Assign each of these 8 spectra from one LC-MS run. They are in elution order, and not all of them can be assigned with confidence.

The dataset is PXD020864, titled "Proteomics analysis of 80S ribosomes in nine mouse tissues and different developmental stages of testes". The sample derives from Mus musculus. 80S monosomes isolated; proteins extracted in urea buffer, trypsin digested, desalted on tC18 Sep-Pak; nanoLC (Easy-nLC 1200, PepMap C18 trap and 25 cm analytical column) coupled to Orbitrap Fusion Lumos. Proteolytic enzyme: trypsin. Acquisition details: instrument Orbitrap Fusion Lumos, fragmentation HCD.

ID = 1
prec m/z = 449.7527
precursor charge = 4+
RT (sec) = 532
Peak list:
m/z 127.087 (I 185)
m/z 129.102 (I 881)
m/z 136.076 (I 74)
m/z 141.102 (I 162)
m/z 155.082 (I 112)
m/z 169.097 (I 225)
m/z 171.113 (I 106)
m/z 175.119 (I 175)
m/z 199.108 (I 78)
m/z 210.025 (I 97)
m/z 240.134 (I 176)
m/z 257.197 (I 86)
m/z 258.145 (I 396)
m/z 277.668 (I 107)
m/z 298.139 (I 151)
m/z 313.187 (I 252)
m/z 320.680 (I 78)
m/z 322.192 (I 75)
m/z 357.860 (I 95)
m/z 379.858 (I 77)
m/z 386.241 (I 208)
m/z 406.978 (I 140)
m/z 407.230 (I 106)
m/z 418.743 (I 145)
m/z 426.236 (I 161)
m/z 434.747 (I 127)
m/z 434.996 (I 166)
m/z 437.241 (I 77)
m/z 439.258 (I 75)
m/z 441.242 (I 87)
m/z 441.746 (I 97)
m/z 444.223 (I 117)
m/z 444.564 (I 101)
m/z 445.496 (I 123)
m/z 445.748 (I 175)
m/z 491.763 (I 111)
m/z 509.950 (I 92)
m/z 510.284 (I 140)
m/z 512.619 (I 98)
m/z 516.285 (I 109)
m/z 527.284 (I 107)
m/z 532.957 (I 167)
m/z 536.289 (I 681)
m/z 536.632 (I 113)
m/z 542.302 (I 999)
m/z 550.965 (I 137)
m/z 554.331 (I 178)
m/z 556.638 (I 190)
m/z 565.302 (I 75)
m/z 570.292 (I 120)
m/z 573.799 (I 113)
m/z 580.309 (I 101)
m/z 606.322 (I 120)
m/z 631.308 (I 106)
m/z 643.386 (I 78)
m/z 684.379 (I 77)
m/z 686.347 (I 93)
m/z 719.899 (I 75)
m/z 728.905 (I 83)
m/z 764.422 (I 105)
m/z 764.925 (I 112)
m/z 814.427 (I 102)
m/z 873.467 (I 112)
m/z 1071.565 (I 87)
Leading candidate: unassigned

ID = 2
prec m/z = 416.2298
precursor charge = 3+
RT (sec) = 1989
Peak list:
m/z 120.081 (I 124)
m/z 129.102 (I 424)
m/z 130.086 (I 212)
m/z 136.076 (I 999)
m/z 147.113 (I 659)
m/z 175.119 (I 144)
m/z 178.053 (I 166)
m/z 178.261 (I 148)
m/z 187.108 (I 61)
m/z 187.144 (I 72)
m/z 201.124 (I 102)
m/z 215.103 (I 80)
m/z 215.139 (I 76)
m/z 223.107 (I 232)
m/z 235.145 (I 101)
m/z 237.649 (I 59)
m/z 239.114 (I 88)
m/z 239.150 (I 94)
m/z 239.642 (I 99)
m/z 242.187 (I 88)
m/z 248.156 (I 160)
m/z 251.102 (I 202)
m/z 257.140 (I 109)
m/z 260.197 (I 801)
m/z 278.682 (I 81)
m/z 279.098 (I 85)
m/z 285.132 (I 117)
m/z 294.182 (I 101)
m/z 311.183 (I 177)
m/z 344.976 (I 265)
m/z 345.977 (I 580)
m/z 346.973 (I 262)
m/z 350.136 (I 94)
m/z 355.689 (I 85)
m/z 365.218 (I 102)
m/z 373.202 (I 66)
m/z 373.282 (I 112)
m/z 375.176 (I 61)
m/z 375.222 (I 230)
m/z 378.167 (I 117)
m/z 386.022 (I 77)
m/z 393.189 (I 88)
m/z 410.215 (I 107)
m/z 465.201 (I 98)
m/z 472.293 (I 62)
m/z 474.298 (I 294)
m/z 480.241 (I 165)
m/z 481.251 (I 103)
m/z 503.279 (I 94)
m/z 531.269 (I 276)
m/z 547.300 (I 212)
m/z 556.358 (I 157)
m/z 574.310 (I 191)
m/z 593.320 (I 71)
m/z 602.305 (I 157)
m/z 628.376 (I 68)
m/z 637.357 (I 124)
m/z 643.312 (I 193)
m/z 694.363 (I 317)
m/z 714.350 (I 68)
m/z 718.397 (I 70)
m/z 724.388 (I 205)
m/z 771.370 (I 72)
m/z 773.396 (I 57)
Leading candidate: (carb)-KHTLSYVDIK (low, 60%) or K(carb)HTLSYVDIK (very low, 20%)
Positional isomers that this scan does not fully resolve.
Peak annotations (top candidate): 129.102 y1-H2O; 130.086 y1-NH3; 136.076 immonium Y; 147.113 y1; 237.649 y4^2+; 242.187 y2-H2O; 260.197 y2; 375.222 y3; 378.167 internal YVD; 393.189 b3-NH3; 410.215 b3; 465.201 internal SYVD; 474.298 y4; 637.357 y5; 724.388 y6; 773.396 b6

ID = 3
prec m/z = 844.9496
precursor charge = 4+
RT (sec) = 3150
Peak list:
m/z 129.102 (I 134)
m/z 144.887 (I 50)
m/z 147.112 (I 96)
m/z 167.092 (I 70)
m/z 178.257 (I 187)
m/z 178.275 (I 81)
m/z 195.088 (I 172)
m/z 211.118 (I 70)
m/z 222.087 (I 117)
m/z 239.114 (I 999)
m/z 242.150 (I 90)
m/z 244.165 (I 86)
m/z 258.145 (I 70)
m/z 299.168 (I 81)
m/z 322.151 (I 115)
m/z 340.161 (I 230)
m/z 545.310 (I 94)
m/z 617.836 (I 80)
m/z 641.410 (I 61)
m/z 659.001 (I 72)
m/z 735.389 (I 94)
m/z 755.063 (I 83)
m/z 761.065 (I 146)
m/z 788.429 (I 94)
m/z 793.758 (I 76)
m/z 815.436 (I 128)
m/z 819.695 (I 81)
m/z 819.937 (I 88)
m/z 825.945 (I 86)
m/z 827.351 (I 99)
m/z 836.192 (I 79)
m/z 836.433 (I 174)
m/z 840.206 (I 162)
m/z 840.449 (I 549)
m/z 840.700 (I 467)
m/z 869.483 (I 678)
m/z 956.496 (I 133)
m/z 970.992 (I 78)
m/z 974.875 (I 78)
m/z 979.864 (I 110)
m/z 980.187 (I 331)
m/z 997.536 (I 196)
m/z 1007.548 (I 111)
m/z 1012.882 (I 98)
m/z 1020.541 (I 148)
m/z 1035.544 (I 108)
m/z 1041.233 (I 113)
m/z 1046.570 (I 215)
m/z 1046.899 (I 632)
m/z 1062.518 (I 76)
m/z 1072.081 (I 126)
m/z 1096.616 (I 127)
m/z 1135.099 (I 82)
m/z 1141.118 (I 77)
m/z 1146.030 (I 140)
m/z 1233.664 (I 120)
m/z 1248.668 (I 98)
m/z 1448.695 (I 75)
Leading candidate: THTVGSVAKVEQVKFDALTMHVQPQVAAQQK with an M+1 precursor (high, 85%)
Peak annotations: 129.102 y1-H2O; 147.112 y1; 211.118 a2; 239.114 b2; 242.150 internal VAA; 258.145 y2-NH3; 322.151 b3-H2O; 340.161 b3; 545.310 y5; 735.389 b8-H2O; 793.758 b22^3+; 836.433 b23^3+; 840.206 prec-H2O^4+; 840.449 prec-NH3^4+; 840.700 prec-NH3^4+ 13C; 869.483 y8; 956.496 y17^2+; 979.864 y27^3+; 997.536 y9; 1012.882 y28^3+; 1020.541 y18^2+; 1046.570 y29^3+; 1046.899 y29^3+ 13C; 1072.081 b20^2+; 1096.616 y10; 1233.664 y11

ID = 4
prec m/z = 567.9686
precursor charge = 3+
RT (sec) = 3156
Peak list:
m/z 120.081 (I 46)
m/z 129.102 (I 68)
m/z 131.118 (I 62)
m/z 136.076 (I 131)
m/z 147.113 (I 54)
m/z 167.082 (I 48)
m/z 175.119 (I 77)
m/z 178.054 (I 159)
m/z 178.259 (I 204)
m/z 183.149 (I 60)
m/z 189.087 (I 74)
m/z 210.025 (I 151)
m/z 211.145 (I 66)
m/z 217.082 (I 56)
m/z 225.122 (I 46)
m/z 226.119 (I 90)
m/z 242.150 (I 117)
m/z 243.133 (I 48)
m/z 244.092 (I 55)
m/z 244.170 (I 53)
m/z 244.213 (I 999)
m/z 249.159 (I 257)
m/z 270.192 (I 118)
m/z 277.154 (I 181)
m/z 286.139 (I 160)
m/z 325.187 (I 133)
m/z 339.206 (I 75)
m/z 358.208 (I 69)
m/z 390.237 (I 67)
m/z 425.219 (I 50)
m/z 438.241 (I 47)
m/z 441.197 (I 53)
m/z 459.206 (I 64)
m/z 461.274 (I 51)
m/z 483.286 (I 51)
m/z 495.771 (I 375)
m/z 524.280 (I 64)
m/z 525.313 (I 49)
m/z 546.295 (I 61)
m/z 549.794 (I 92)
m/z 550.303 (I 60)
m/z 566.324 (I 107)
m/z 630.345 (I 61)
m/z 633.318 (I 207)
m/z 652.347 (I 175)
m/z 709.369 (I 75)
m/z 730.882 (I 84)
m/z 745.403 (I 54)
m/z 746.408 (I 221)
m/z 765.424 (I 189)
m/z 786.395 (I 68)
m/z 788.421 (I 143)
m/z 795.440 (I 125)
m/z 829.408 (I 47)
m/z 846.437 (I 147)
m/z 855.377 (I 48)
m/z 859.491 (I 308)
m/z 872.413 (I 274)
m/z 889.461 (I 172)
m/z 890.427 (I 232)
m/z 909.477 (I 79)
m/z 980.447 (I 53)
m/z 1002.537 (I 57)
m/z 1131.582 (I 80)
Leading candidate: IQDTIEITGTFK(carb)HR (high, 90%)
Peak annotations: 120.081 immonium F; 175.119 y1; 225.122 b2-NH3; 242.150 b2; 441.197 b4-NH3; 483.286 y3; 630.345 y4; 730.882 y12^2+; 786.395 y13-NH3^2+; 788.421 y6; 795.440 b7-H2O; 889.461 y7; 1002.537 y8; 1131.582 y9

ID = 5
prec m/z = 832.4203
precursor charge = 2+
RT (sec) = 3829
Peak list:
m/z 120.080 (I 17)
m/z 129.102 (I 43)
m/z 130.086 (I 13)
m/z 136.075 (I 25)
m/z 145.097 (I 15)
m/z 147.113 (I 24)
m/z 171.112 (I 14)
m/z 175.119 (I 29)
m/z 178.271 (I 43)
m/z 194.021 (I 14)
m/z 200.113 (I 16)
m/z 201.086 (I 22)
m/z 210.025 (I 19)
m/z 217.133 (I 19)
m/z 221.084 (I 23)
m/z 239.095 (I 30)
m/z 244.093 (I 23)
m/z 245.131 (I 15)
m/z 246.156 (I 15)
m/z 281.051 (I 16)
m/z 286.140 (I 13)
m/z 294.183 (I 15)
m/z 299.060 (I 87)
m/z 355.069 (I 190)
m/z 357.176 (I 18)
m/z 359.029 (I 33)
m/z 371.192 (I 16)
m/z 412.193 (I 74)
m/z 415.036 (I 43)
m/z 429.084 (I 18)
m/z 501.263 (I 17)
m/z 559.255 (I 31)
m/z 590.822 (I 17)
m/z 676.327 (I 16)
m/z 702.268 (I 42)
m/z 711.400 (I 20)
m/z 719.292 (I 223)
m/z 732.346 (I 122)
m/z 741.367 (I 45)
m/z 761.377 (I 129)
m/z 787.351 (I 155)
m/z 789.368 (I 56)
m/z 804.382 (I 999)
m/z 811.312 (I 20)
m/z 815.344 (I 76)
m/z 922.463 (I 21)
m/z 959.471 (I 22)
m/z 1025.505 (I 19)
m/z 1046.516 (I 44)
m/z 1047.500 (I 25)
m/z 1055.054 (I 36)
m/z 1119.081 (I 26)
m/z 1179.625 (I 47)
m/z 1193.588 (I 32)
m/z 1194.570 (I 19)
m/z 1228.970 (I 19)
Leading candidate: EAVGLFSQVPSGVC(cam)GR with an M+1 precursor (moderate, 75%)
Peak annotations: 120.080 immonium F; 175.119 y1; 201.086 b2; 357.176 b4; 732.346 y7; 959.471 y9; 1046.516 y10

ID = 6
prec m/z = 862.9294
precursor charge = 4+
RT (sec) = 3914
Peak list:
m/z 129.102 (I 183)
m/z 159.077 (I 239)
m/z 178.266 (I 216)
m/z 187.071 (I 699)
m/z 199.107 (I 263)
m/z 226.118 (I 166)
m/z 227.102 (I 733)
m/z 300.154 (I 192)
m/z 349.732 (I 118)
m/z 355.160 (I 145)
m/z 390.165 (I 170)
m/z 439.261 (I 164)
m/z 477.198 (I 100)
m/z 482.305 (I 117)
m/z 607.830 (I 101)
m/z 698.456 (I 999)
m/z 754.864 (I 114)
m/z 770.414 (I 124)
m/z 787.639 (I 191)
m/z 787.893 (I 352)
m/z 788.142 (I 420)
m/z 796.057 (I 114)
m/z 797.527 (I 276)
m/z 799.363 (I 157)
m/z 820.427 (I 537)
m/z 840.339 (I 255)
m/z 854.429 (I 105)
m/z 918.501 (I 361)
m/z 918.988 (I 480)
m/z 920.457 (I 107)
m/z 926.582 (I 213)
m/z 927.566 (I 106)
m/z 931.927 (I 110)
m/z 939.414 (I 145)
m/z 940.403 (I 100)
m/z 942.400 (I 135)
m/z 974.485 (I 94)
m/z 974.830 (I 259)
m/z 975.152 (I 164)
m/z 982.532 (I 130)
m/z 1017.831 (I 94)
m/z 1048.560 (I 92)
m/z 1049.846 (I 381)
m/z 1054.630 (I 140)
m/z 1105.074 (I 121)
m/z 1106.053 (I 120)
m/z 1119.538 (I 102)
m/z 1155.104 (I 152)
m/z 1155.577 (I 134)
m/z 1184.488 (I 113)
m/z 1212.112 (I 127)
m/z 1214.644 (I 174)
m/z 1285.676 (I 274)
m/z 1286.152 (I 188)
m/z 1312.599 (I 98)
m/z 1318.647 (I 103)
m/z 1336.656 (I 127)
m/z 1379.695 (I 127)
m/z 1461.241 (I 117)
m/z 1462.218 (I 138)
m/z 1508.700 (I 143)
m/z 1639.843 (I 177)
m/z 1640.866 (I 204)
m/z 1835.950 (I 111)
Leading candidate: DALPEYSTFDVNMKPVPQEAC(cam)QEVPVNKLK with an M+2 precursor (very high, 98%)
Peak annotations: 129.102 y1-H2O; 159.077 a2; 187.071 b2; 199.107 internal PE-CO; 226.118 internal PQ; 227.102 internal PE; 300.154 b3; 349.732 y6^2+; 355.160 internal PQE; 390.165 internal PEY; 477.198 internal PEYS; 607.830 y10^2+; 698.456 y6; 787.639 y27^4+; 787.893 y27^4+ 13C; 788.142 y27^4+ 13C2; 797.527 y7; 820.427 y14^2+; 918.501 y16^2+; 926.582 y8; 974.485 y25^3+; 982.532 y17^2+; 1049.846 y27^3+; 1054.630 y9; 1105.074 y19^2+; 1212.112 y21^2+; 1214.644 y10; 1285.676 y11; 1379.695 y24^2+; 1461.241 y25^2+; 1639.843 y14; 1835.950 y16

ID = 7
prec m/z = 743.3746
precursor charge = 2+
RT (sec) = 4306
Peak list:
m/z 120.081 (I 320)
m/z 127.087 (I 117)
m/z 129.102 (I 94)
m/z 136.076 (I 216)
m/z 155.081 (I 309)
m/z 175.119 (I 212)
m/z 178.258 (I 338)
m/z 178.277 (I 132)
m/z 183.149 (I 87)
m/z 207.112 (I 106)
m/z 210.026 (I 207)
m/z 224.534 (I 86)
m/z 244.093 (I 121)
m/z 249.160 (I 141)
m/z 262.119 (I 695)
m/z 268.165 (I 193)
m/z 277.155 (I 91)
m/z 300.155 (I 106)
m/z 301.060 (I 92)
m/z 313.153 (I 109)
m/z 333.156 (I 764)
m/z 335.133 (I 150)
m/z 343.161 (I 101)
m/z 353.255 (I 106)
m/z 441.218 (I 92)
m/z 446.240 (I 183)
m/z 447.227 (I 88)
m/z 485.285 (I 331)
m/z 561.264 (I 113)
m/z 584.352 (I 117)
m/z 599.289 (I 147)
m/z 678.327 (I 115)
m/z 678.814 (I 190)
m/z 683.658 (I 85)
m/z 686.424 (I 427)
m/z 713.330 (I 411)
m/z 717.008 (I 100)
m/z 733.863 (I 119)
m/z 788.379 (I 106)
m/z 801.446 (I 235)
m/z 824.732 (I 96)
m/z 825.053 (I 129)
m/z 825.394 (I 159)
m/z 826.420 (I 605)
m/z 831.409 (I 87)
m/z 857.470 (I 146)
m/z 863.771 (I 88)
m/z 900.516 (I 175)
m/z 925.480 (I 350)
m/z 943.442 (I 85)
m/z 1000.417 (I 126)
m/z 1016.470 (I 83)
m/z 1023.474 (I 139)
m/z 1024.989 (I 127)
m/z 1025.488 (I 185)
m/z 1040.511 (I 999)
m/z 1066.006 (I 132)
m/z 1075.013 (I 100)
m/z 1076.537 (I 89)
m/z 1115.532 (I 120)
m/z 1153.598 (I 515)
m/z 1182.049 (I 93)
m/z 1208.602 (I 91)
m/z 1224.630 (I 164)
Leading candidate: (carb)-AFALDVINSAHER (high, 85%)
Peak annotations: 120.081 immonium F; 175.119 y1; 262.119 b2; 300.155 internal ALD; 333.156 b3; 441.218 y3; 446.240 b4; 447.227 internal FALD; 561.264 b5; 599.289 y5; 713.330 y6; 826.420 y7; 925.480 y8; 1023.474 y9-NH3; 1040.511 y9; 1153.598 y10; 1224.630 y11

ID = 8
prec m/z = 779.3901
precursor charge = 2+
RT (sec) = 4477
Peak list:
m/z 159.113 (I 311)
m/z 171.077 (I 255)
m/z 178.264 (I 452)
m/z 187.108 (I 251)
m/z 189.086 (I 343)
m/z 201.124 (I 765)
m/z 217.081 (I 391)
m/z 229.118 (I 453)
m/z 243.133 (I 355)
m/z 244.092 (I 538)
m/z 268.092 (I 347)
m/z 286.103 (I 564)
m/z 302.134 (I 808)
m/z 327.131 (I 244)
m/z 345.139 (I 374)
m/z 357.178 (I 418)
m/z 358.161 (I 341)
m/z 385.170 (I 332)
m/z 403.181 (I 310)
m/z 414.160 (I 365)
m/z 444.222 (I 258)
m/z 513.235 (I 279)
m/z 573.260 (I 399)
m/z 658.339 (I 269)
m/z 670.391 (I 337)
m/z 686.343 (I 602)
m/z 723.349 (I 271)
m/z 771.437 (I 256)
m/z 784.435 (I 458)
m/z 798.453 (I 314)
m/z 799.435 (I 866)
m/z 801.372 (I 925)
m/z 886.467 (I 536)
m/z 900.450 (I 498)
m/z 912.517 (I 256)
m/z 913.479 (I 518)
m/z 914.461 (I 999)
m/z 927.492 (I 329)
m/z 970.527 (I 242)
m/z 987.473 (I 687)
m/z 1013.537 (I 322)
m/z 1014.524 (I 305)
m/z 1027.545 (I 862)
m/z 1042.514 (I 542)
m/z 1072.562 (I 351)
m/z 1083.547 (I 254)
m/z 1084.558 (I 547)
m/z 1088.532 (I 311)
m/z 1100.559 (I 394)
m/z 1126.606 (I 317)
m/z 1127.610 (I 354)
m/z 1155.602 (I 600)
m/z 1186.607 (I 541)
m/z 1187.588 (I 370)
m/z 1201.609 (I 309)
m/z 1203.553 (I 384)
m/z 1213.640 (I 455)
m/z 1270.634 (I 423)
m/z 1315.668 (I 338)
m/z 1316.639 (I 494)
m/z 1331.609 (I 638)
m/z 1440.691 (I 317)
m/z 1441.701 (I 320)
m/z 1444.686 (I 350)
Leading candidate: ILGADTSVDLEET(-h2o)GR (low, 60%) or ILGADTSVDLEE(-h2o)TGR (very low, 25%)
Positional isomers that this scan does not fully resolve.
Peak annotations (top candidate): 444.222 y4; 573.260 y5; 658.339 b7; 686.343 y6; 801.372 y7; 900.450 y8; 987.473 y9; 1088.532 y10; 1203.553 y11; 1331.609 y13; 1444.686 y14